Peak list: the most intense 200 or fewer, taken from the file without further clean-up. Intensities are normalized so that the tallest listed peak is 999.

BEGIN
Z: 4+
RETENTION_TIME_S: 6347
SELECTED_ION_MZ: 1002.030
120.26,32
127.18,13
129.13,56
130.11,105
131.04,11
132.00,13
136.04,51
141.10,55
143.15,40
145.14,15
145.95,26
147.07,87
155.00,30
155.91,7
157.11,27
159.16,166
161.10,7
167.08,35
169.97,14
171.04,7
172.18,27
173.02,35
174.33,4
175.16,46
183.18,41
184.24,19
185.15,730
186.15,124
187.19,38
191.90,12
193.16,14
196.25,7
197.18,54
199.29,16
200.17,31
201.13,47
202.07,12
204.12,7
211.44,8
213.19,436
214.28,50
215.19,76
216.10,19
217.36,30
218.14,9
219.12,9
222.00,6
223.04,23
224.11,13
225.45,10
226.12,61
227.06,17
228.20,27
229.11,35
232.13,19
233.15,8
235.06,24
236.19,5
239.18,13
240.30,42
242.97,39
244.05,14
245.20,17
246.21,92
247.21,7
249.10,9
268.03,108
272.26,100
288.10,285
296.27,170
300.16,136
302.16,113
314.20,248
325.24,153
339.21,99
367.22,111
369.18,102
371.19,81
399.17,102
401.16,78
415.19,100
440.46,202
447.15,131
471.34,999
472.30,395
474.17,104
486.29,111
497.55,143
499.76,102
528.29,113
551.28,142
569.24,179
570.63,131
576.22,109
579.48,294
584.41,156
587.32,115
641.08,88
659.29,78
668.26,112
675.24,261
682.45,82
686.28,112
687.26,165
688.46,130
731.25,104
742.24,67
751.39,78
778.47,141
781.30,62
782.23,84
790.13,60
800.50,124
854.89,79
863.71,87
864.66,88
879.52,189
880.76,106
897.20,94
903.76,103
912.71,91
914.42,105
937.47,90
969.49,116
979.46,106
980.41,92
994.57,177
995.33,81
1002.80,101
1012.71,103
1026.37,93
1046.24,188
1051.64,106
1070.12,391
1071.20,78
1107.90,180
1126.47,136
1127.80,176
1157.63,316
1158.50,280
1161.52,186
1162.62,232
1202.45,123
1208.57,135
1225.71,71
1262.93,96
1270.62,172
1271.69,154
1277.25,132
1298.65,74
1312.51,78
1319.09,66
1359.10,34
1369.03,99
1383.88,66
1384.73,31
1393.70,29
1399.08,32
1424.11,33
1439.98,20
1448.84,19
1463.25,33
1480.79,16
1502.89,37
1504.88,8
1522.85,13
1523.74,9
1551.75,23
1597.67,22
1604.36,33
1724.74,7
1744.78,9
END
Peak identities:
m/z 147.07: y1
m/z 246.21: y2
m/z 471.34: y5
m/z 584.41: y6
m/z 778.47: y8
m/z 879.52: y9
m/z 440.46: y9++
m/z 994.57: y10
m/z 1157.63: y11
m/z 579.48: y11++
m/z 1270.62: y12
m/z 1383.88: y13
m/z 1046.24: y30+++
m/z 213.19: b2
m/z 314.20: b3
m/z 686.28: b6
m/z 1551.75: b15
m/z 129.13: y1-H2O
m/z 130.11: y1-NH3
m/z 228.20: y2-H2O
m/z 229.11: y2-NH3
m/z 296.27: b3-H2O
m/z 367.22: b4-H2O
m/z 185.15: a2
m/z 136.04: imm Y
m/z 159.16: imm W
m/z 472.30: y5 M+1
m/z 1158.50: y11 M+1
m/z 1271.69: y12 M+1
m/z 1384.73: y13 M+1
Interpretation: LVTADWLASNLGRPGLAIVESDEDVLLYDTGHIPGAVK, 99%
Monoisotopic mass: 4004.0895 Da
Bond coverage: 15 of 37
Protein match: Sulfurtransferase (MSMEG_1809, A0QTE3)
Protein's organism: Mycolicibacterium smegmatis
Residues whose order the peaks leave open: L1-V2, A4-W6, L7-A8, S9-G15, L16-V25, G31-H32, P34-A36

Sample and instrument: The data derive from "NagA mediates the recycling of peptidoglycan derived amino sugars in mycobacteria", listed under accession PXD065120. Species sampled: Mycolicibacterium smegmatis. Digestion enzyme: trypsin. Acquisition instrument: Orbitrap Fusion. Fragments were measured at unit resolution, so match them within 0.5 m/z.